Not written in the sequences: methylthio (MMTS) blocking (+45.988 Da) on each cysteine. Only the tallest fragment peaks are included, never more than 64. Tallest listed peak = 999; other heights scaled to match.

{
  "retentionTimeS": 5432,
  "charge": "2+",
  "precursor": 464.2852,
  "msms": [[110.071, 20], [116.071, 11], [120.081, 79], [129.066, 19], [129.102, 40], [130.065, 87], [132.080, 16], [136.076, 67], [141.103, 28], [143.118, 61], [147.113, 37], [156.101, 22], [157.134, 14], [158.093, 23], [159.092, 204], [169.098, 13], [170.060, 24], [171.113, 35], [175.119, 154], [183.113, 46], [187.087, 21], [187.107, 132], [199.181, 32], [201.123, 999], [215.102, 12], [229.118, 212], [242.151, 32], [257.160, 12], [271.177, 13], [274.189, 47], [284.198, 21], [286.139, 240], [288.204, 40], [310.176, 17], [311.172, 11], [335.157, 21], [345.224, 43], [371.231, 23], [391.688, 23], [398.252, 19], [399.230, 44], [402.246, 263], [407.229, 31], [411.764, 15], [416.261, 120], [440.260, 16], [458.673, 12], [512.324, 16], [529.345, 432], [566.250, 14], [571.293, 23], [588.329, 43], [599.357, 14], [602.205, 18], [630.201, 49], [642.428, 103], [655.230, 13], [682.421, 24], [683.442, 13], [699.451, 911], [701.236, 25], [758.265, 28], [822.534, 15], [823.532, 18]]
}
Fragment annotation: 175.119 [y1 +R]; 288.204 [y2 +L]; 416.261 [y3 +Q]; 529.345 [y4 +L]; 642.428 [y5 +L]; 699.451 [y6 +G]; 229.118 [b2 +DL]; 286.139 [b3 +G]; 158.093 [y1-NH3]; 271.177 [y2-NH3]; 398.252 [y3-H2O]; 512.324 [y4-NH3]; 682.421 [y6-NH3]; 201.123 [a2]; 143.118 [LG-CO internal]; 171.113 [LG internal]; 242.151 [LQ internal]; 284.198 [LGL internal]
Possible peptides:
  DLGLLQLR (99%)
PTMs: none
Elemental formula: C41H74N12O12
Monoisotopic mass: 926.5549 Da
Explained intensity: 66%
Observed mass: 926.556 Da
Order not shown by the fragments: D1-L2

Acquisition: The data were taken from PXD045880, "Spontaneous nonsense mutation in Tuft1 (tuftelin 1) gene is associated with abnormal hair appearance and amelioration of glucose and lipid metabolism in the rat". The specimen is from Rattus norvegicus. Sample conditions: strain: BXH6 recombinant inbred; material: liver; genotype: wild type. enzyme=trypsin. Measured on Orbitrap Exploris 480 (HCD).